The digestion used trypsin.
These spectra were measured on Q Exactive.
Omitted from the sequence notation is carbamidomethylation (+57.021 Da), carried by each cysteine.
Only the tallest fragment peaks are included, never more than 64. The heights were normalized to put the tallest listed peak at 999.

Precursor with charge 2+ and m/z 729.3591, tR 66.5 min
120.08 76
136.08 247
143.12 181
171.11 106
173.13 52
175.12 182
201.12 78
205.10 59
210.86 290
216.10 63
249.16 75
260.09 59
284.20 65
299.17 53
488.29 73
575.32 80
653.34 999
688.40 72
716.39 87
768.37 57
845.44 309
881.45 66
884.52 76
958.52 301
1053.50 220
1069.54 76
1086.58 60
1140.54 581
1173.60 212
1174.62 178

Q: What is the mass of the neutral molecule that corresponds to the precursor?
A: 1456.704 Da, which is the difference m/z − 1.00728 multiplied by 2.

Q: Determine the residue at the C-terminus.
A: Arginine, written R.

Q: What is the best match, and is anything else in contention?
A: FGISGDLDPFYAR - firm, 99%

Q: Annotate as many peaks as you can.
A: 120.08 immonium F, 136.08 immonium Y, 143.12 GI-28 internal, 171.11 GI internal, 173.13 IS-28 internal, 175.12 y1, 201.12 IS internal, 205.10 b2, 260.09 SGD internal, 653.34 y5, 768.37 y6, 881.45 y7, 1053.50 y9, 1140.54 y10
Looks chimeric with: YLANLLTAGKEEPVISALER, 3+, precursor 729.74. Ions: 488.29 y4, 575.32 b5, 688.40 y6, 884.52 y8